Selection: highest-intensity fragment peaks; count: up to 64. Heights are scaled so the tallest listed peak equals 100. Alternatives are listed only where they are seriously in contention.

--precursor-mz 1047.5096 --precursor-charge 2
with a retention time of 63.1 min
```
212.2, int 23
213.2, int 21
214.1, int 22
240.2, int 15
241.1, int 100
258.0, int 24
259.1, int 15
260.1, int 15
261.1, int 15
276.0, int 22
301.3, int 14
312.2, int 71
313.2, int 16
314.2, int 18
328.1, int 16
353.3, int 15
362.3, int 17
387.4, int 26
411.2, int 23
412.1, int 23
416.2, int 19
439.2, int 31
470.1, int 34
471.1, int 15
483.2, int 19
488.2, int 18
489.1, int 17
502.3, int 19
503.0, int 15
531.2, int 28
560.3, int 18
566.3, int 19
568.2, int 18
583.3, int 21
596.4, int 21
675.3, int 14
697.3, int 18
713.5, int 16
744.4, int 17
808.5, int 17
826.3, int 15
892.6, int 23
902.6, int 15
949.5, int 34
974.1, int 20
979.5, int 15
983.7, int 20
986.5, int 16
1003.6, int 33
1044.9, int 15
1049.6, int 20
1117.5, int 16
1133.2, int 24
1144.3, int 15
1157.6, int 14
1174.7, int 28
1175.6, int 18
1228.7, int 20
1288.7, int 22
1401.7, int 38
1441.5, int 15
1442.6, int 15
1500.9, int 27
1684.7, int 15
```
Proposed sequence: (fo)-VLAVNQENEKLMEEYEK
Match confidence: fairly confident
Chemical formula: C90H144N22O33S
Precursor error: +2.8 ppm
Intensity explained: 24%
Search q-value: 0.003
Protein: Alpha-actinin-3 (ACTN3, Q08043)
Residues: 279-295
Organism: Homo sapiens
Neutral mass: 2093.005 Da
Order taken from the database: V1-L2, N5-Q6, E7-M12, E16-K17
Annotation: b2 241.1, y2-H2O 258.0, y2 276.0, b3 312.2, b4 411.2, y3 439.2, y4 568.2, y5 697.3, y11 1441.5, y11 iso1 1442.6

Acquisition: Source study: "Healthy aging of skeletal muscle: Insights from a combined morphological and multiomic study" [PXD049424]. The sample was taken from Homo sapiens. Digestion was done with trypsin. Spectra from Orbitrap Fusion Lumos, fragmentation method HCD. Fragment masses are of low resolution, good to about 0.5 m/z.